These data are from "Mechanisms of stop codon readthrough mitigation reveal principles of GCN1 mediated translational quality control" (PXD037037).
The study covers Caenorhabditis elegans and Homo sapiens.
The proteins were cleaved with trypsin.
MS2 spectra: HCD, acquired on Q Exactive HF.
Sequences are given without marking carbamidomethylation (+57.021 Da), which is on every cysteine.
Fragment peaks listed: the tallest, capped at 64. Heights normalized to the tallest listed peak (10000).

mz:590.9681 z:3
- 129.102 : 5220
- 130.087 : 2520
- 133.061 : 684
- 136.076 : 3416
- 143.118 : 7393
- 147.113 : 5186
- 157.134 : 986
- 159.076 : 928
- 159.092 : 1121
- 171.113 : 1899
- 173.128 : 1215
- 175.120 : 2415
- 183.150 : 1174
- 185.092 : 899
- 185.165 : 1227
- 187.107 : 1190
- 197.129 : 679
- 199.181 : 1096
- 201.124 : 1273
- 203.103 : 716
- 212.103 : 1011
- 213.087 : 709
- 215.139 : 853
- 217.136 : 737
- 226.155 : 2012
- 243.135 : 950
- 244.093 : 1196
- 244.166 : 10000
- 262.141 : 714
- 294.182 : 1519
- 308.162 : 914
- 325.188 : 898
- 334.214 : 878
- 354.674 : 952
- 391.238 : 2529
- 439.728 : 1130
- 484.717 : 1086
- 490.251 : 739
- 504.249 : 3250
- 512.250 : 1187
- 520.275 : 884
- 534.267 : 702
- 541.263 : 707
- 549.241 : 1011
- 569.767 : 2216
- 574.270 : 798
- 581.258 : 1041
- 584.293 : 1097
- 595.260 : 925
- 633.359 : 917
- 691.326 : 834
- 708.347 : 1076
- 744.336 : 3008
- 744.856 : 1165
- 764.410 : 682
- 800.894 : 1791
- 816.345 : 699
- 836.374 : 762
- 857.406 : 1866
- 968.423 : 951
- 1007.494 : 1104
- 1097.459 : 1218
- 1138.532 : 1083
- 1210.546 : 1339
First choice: GIIHRDADEMIEFPK
Estimated probability: 99%
PTMs: none
Molecular formula: C78H123N21O24S
Calculated monoisotopic mass: 1769.8771 Da
Precursor error: +3.1 ppm
Backbone bonds with an ion: 8 of 14
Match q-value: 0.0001
Source protein: Downstream Of DAF-16 (Regulated by DAF-16) (dod-23, Q20615)
Organism: Caenorhabditis elegans
Measured neutral mass: 1769.882 Da
Peak labels: 147.113 = y1 | 244.166 = y2 | 391.238 = y3 | 520.275 = y4 | 633.359 = y5 | 800.894 = y13++ | 534.267 = y13+++ | 171.113 = b2 | 439.728 = b8++ | 1007.494 = b9 | 504.249 = b9++ | 1138.532 = b10 | 569.767 = b10++ | 129.102 = y1-H2O | 130.087 = y1-NH3 | 226.155 = y2-H2O | 143.118 = a2 | 215.139 = int(IE-CO) | 243.135 = int(IE)